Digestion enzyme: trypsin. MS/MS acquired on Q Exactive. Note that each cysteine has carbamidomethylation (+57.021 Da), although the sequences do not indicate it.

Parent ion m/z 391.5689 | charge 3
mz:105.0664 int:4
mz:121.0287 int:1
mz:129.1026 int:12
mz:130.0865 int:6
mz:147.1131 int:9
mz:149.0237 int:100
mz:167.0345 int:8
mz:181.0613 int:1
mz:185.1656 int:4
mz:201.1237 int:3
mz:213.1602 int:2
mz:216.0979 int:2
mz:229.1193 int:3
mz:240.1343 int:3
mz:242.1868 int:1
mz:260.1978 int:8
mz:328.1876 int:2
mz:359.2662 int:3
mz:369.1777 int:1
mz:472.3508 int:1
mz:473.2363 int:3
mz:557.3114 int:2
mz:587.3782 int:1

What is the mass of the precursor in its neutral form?
Multiplying (m/z − 1.00728) by 3 gives a neutral mass of 1171.685 Da.

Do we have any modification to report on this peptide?
No reportable modification.

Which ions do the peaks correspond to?
147.1131 = y1 +K; 260.1978 = y2 +L; 359.2662 = y3 +V; 472.3508 = y4 +L; 587.3782 = y5 +D; 216.0979 = b2 +SQ; 473.2363 = b4 +KE; 129.1026 = y1-H2O; 130.0865 = y1-NH3; 242.1868 = y2-H2O

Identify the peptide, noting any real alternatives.
* SQKELDLVLK 99%

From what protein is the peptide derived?
TRAP transporter substrate-binding protein DctP (FUT82_07170, A0AAE6ITT1, Treponema phagedenis), residues 120 to 129 (other genes whose proteins hold it: 1).

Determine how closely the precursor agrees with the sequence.
A theoretical m/z of 391.5677 puts the error at +3.1 ppm.